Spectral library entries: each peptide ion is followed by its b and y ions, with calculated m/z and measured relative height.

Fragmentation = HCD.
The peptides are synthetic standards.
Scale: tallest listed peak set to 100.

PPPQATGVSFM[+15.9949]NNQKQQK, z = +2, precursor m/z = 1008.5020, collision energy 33
195.113 21 b2
403.230 8 y3
420.224 10 b4
491.261 8 b5
531.325 9 y4
748.399 20 b8
862.923 7 y15++
871.420 9 b16++
911.449 41 y16++
959.976 100 y17++
1268.605 7 y10

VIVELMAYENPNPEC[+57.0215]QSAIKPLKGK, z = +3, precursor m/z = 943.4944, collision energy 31
147.113 3 y1
204.134 9 y2
213.160 100 b2
312.228 32 b3
332.229 13 y3
441.271 71 b4
445.313 3 y4
542.366 78 y5
554.355 27 b5
615.355 5 y11++
670.461 36 y6
685.395 7 b6
728.403 46 y13++
756.432 12 b7
783.545 9 y7
785.424 9 y14++
833.951 89 y15++
854.582 9 y8
890.972 34 y16++
919.496 4 b8
941.614 10 y9
955.494 30 y17++
1037.025 50 y18++
1072.544 61 y19++
1138.064 50 y20++
1194.606 24 y21++
1229.703 10 y11
1259.127 19 y22++
1259.634 33 b11
1308.662 23 y23++
1455.799 46 y13
1569.842 6 y14
1666.895 21 y15
1780.937 7 y16

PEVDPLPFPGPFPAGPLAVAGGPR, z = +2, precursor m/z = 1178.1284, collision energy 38
175.119 3 y1
227.103 73 b2
272.172 3 y2
326.171 43 b3
329.193 4 y3
386.215 8 y4
441.198 100 b4
457.252 10 y5
531.806 15 y12++
538.251 32 b5
556.320 7 y6
605.341 4 y13++
627.357 6 y7
651.335 12 b6
653.867 3 y14++
682.378 2 y15++
730.904 33 y16++
748.388 2 b7
804.438 4 y17++
837.494 12 y9
852.965 2 y18++
894.516 19 y10
965.553 9 y11
1062.605 62 y12
1209.674 5 y13
1306.727 20 y14
1363.748 15 y15
1460.801 80 y16
1607.869 9 y17
1704.922 41 y18
1915.059 3 y20

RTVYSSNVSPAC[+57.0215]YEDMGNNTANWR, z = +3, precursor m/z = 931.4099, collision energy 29
175.119 20 y1
361.198 15 y2
475.241 15 y3
546.278 31 b10++
546.278 31 y4
647.326 22 y5
761.369 21 y6
808.395 44 b7
875.412 25 y7
907.463 42 b8
994.495 100 b9
1063.474 28 y9
1162.585 26 b11
1178.501 34 y10
1307.543 35 y11
1630.637 14 y13

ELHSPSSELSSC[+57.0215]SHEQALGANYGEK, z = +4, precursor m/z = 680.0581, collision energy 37
147.113 35 y1
243.134 8 b2
333.177 33 y3
380.193 42 b3
467.225 51 b4
496.240 32 y4
610.283 22 y5
651.310 14 b6
658.815 14 y12++
681.320 17 y6
702.331 21 y13++
703.316 7 b20+++
738.342 100 y7
782.346 12 y14++
825.862 21 y15++
851.426 27 y8
867.384 55 b8
869.378 47 y16++
898.381 6 b16++
922.463 26 y9
925.921 12 y17++
980.468 9 b9
1179.564 11 y11
1316.623 7 y12

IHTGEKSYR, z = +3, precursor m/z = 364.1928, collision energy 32
175.119 100 y1
251.150 36 b2
338.182 41 y2
370.190 15 y6++
420.714 19 y7++
425.214 93 y3
489.244 19 y8++
553.309 29 y4
739.373 31 y6
840.421 16 y7

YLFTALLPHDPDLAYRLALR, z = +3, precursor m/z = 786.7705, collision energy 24
175.119 1 y1
277.155 13 b2
424.223 4 b3
488.309 8 y8++
525.271 3 b4
594.348 18 y10++
596.308 6 b5
709.392 12 b6
768.918 100 y13++
822.476 8 b7
825.460 28 y14++
882.002 22 y15++
917.520 12 y16++
968.044 14 y17++
1041.578 16 y18++
1171.615 3 b10
1187.690 1 y10
1383.694 1 b12

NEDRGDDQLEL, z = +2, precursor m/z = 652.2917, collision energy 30
132.102 13 y1
244.093 10 b2
261.145 12 y2
359.120 1 b3
374.229 4 y3
401.652 5 b7++
465.681 36 b8++
515.221 3 b4
522.223 15 b9++
572.242 1 b5
586.744 4 b10++
687.269 11 b6
802.296 32 b7
930.355 100 b8
945.464 1 y8
1043.439 55 b9
1060.491 3 y9
1172.481 15 b10

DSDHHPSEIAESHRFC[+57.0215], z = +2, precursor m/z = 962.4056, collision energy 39
179.048 11 y1
203.066 2 b2
326.117 1 y2
455.152 64 b4
482.218 9 y3
510.240 1 y8++
592.211 18 b5
619.277 8 y4
689.264 6 b6
706.309 27 y5
735.333 2 y12++
835.352 5 y6
906.389 11 y7
1019.473 15 y8
1148.515 6 y9
1235.547 10 y10
1332.600 100 y11
1469.659 9 y12

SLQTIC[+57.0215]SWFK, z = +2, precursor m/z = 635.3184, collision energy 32
147.113 25 y1
201.123 52 b2
294.181 31 y2
329.182 16 b3
364.165 4 y5++
420.707 5 y6++
430.230 13 b4
480.261 20 y3
535.260 4 y8++
543.314 1 b5
567.293 40 y4
727.323 93 y5
840.407 52 y6
941.455 100 y7
1069.514 49 y8

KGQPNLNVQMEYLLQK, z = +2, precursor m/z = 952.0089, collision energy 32
147.113 42 y1
186.124 18 b2
275.171 92 y2
314.182 95 b3
388.255 100 y3
426.240 14 b8++
490.270 15 b9++
501.340 29 y4
525.278 14 b5
555.790 37 b10++
620.311 78 b11++
638.362 41 b6
664.403 32 y5
701.843 36 b12++
752.405 21 b7
758.385 16 b13++
793.445 22 y6
851.473 24 b8
924.486 20 y7
979.532 38 b9
1052.544 32 y8
1110.572 20 b10
1239.615 88 b11
1265.656 26 y10
1402.678 55 b12
1515.762 58 b13
1589.836 59 y13
1628.846 38 b14

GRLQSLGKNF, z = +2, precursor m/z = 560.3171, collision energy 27
166.086 67 y1
280.129 34 y2
420.756 15 b8++
455.272 21 b4
465.246 12 y4
477.778 79 b9++
542.305 9 b5
655.389 40 b6
712.410 55 b7
840.505 100 b8

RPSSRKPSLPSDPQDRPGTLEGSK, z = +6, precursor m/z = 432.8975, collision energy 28
147.113 17 y1
234.145 11 y2
267.150 3 y5++
291.166 45 y3
337.202 4 b9+++
356.714 2 b6++
369.552 7 b10+++
398.563 10 b11+++
420.209 42 y4
428.225 2 b4
428.890 31 y12+++
436.905 100 b12+++
448.757 2 b8++
469.256 5 b13+++
472.762 8 y9++
505.299 44 b9++
511.943 3 b14+++
528.594 3 y15+++
530.275 38 y10++
533.293 8 y5
594.304 18 y11++
595.299 4 y17+++
597.341 17 b11++
602.319 3 b16+++
642.831 7 y12++
653.677 28 b18+++
654.855 95 b12++
687.359 21 b19+++
788.415 3 y8

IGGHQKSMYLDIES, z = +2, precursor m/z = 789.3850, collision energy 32
106.050 4 y1
171.113 3 b2
235.092 6 y2
365.193 11 b4
493.252 25 b5
501.745 15 b9++
558.287 18 b10++
607.292 6 y10++
615.800 100 b11++
621.347 10 b6
672.342 21 b12++
708.379 5 b7
839.419 12 b8
1002.483 19 b9
1115.567 13 b10
1230.594 27 b11
1343.678 8 b12